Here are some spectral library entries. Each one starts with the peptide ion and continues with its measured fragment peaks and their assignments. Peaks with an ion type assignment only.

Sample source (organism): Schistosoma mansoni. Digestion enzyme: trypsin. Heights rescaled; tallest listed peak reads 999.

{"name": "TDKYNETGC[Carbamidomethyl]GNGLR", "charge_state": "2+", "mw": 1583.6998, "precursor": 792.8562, "mzs": [175.119,733.334,834.388,963.436,1077.470,1240.539], "intensities": [411,395,999,656,732,448], "annotation": ["y1+","y7+","y8+","y9+","y10+","y11+"]}
ID confidence: highly likely, 90%

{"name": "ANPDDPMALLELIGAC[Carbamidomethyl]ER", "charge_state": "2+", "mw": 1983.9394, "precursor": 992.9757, "mzs": [185.092,213.087,300.138,328.114,413.223,464.194,592.251,627.246,705.334,818.419,947.460,1060.546,1173.628,1244.669,1472.760], "intensities": [38,85,136,507,55,43,328,40,121,225,434,525,346,276,999], "annotation": ["internal-PD-CO","internal-PD","internal-PMA","internal-PDD","internal-PMAL","y3+","y5+","internal-PDDPMA","y6+","y7+","y8+","y9+","y10+","y11+","y13+"]}
ID confidence: almost certain, 99%

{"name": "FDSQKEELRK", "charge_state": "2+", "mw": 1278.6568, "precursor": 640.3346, "mzs": [101.071,102.055,112.087,120.081,129.102,130.086,147.112,203.066,235.106,263.102,303.214,332.124,350.133,416.297,456.767,528.276,545.342,557.794,631.329,656.376,657.361,674.383,717.310,802.474,913.507,930.544,999.558,1017.564,1132.595,1279.661], "intensities": [251,58,75,889,605,79,105,46,263,478,101,73,100,372,50,42,205,40,46,113,77,999,36,792,216,93,143,797,340,745], "annotation": ["Imm-Q","Imm-E","Imm-R-NH3","Imm-F","y1-H2O+","y1-NH3+","y1+","internal-DS","a2+","b2+","y2+","b3-H2O+","b3+","y3+","y7-H2O++","internal-EELR","y4+","y9-H2O++","p-H2O++","y5-H2O+","y5-NH3+","y5+","b6-H2O+","y6+","y7-NH3+","y7+","y8-H2O+","y8+","y9+","p+"]}
ID confidence: almost certain, 99%

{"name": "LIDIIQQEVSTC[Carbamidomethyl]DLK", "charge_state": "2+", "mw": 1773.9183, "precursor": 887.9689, "mzs": [129.102,130.086,147.113,199.181,201.123,227.176,229.119,242.150,257.125,260.197,276.065,342.203,370.208,375.225,377.113,427.291,455.287,464.146,470.263,485.237,535.254,636.303,723.334,822.405,951.444,1062.479,1079.503,1189.546,1190.539,1207.563,1320.652,1433.729,1548.757], "intensities": [49,23,63,306,169,280,119,71,22,83,34,999,25,25,39,244,271,67,26,29,114,163,352,236,195,209,213,77,308,271,347,40,84], "annotation": ["y1-H2O+","y1-NH3+","y1+","a2+","internal-ID-CO","b2+","internal-ID","internal-IQ","internal-QQ","y2+","internal-C[Carbamidomethyl]D","b3+","internal-IQQ","y3+","internal-TC[Carbamidomethyl]D","a4+","b4+","internal-STC[Carbamidomethyl]D","internal-DIIQ","internal-QQEV","y4+","y5+","y6+","y7+","y8+","y9-NH3+","y9+","y10-H2O+","y10-NH3+","y10+","y11+","y12+","y13+"]}
ID confidence: almost certain, 99%